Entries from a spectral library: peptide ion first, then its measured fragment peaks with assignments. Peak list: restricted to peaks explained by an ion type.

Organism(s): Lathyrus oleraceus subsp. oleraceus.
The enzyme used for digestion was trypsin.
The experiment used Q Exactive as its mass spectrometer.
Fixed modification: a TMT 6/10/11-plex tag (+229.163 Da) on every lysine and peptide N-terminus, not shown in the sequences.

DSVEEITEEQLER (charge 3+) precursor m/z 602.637
158.092|0.086 (y1-NH3); 175.119|0.484 (y1); 197.129|0.090 (int. IT-H2O); 203.103|0.112 (int. TE-CO); 215.140|0.117 (int. IT)
230.170|0.400 (tag ion); 231.098|0.184 (int. TE); 240.098|0.102 (int. EQ-H2O); 241.082|0.168 (int. EE-H2O); 258.108|0.109 (int. EQ)
259.093|0.085 (int. EE); 286.151|0.068 (y2-H2O); 304.161|0.119 (y2); 345.198|0.235 (b1); 404.235|0.085 (a2)
417.246|0.100 (y3); 432.229|0.479 (b2); 503.304|0.326 (a3); 528.278|0.081 (y4-NH3); 531.298|0.574 (b3)
545.305|0.187 (y4); 632.343|0.203 (a4); 656.336|0.062 (y5-H2O); 660.340|1.000 (b4); 674.347|0.333 (y5)
761.388|0.314 (a5); 789.383|0.856 (b5); 803.391|0.228 (y6); 904.437|0.457 (y7)
Assignment confidence: high, 99%